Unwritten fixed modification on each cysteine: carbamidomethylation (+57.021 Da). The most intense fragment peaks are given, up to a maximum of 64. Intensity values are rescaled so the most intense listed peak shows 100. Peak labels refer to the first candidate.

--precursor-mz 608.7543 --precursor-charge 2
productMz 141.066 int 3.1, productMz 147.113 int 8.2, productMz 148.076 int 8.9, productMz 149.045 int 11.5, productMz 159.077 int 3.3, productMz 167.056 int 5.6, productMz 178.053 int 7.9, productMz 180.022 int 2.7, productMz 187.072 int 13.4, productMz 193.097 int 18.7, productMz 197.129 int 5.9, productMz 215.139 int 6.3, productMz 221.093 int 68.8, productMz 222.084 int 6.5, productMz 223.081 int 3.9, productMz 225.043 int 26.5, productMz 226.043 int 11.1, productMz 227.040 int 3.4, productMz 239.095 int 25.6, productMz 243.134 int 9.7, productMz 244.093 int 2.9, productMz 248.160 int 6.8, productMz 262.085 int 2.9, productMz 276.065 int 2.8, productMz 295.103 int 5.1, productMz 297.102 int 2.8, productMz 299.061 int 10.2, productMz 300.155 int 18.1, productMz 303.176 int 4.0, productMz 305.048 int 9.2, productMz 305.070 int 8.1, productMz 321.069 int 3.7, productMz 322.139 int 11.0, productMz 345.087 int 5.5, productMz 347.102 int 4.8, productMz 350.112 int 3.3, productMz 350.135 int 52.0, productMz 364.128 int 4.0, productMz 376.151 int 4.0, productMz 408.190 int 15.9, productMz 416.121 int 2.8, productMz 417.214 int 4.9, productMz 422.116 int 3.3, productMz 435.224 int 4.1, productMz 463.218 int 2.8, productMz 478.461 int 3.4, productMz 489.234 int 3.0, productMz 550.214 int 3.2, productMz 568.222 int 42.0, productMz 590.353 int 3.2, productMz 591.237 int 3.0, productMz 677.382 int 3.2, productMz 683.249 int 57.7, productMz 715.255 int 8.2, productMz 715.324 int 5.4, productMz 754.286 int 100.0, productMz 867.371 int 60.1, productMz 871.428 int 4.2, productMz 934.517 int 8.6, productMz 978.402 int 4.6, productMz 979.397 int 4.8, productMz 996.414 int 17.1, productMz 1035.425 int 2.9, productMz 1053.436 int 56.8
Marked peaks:
m/z 147.113: y1 +K
m/z 248.160: y2 +T
m/z 408.190: y3 +C
m/z 568.222: y4 +C
m/z 683.249: y5 +D
m/z 754.286: y6 +A
m/z 867.371: y7 +L
m/z 996.414: y8 +E
m/z 1053.436: y9 +G
m/z 221.093: b2 +YG
m/z 350.135: b3 +E
m/z 463.218: b4 +L
m/z 550.214: y4-H2O
m/z 978.402: y8-H2O
m/z 1035.425: y9-H2O
m/z 193.097: a2
m/z 322.139: a3
m/z 435.224: a4
m/z 159.077: int GE-CO
m/z 187.072: int GE
m/z 215.139: int EL-CO
m/z 243.134: int EL
m/z 262.085: int CT
m/z 276.065: int DC
m/z 300.155: int GEL
m/z 321.069: int CC
m/z 347.102: int ADC
m/z 422.116: int CCT
m/z 979.397: y8-H2O isotope
Candidate: YGELADCCTK
Conf.: firm, 99%
PTMs: only the fixed ones
Calculated mass: 1215.4900 Da
Precursor mass error: +3.3 ppm
Bond coverage: 9 of 9
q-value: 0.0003
Protein match: Albumin (Alb, P07724)
Position in protein: 108-117
Protein's organism: Mus musculus
Order taken from the database: none

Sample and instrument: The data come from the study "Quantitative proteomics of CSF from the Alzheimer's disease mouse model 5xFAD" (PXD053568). The sample under study is from Mus musculus. Sample details: material: cerebrospinal fluid. The protein sample was treated with trypsin for digestion. The instrument in this experiment was Q Exactive HF; ions were fragmented by HCD.